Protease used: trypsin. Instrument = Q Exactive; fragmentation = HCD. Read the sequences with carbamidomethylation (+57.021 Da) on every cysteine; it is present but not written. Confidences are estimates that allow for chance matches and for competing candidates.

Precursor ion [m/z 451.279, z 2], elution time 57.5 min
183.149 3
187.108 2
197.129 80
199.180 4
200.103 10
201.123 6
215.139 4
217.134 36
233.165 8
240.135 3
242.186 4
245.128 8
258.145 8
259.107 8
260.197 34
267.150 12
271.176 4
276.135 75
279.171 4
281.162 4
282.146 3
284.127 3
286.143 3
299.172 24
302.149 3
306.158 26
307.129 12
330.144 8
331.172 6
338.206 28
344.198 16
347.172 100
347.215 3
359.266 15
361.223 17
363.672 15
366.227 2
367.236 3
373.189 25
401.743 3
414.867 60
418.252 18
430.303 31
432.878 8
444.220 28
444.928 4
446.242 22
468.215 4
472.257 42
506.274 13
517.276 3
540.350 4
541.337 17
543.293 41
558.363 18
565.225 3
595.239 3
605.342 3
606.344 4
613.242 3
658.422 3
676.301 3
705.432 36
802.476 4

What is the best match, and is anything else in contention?
VMAVAAVLK (90%)

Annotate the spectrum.
y2 260.197, y3 359.266, y4 430.303, y8 802.476, y8^2 401.743, b3 302.149, b5 472.257, b6 543.293, y2-H2O 242.186

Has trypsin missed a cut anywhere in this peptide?
No, none.